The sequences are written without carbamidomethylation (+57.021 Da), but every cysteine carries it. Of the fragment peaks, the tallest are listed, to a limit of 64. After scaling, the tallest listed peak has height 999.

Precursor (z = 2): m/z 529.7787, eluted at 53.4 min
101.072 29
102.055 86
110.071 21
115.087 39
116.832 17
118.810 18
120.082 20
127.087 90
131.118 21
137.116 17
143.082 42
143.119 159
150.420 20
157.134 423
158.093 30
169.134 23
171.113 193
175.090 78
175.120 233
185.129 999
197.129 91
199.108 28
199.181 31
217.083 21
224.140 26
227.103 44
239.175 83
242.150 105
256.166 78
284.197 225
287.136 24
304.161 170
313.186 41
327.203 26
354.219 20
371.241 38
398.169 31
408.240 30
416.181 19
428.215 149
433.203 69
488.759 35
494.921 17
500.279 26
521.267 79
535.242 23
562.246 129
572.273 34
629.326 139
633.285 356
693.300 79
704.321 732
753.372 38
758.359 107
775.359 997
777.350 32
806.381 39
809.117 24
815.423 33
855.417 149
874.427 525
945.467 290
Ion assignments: b2 at 185.129; y7 at 775.359; y6 at 704.321; y8 at 874.427; a2 at 157.134; y5 at 633.285; y9 at 945.467; y1 at 175.120; b3 at 284.197; AV internal at 171.113; y2 at 304.161; AV-CO internal at 143.119; y4 at 562.246; AVA internal at 242.150; E immonium at 102.055; prec-NH3²⁺ at 521.267; y3 at 433.203; AA internal at 143.082; AVAA internal at 313.186; AA-CO internal at 115.087; y1-NH3 at 158.093; y2-NH3 at 287.136; y3-NH3 at 416.181
Candidates, best first:
1) IAVAAAEEER	99%
Modified residues: none
Precursor error: +2.3 ppm
Bonds covered: 9 of 9
Organism: Homo sapiens
Residues the ladder does not order: none

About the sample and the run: The specimen is from Homo sapiens. Recorded for this sample: material: cultured cells; method: SILAC triplex (light, medium, heavy), Q Exactive HCD DDA; mixed cell types: embryonic stem cells, embryonic stem cell-derived MSC, bone marrow-derived MSC; extract: chromatin-bound protein fraction; fraction: 1. Peptide fragmentation: HCD.